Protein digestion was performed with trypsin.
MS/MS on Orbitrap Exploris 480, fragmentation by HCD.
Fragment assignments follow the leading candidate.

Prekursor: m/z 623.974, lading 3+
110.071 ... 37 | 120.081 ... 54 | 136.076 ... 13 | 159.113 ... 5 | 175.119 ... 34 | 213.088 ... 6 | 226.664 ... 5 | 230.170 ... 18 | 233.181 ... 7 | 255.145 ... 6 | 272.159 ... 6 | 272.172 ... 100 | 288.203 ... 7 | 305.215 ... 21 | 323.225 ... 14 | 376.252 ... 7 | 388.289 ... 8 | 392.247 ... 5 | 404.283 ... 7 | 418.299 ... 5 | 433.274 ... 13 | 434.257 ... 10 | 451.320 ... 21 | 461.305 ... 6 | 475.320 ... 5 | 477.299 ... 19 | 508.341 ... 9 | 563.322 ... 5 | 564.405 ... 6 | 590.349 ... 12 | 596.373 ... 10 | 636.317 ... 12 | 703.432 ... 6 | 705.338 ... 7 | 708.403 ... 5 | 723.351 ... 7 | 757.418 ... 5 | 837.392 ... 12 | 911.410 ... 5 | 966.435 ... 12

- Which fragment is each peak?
  imm(F) (120.081); y1 (175.119); internal DP (213.088); y2-NH3 (255.145); y2 (272.172); whole tag (305.215); b1 (434.257); b3 (636.317); b4-H2O (705.338); b4 (723.351); y7 (757.418); b5 (837.392); b6 (966.435)

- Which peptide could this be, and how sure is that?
  [+304.2071]-ESDSNEFSVIADPR - 0.99

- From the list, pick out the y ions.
  y1, y2 and y7.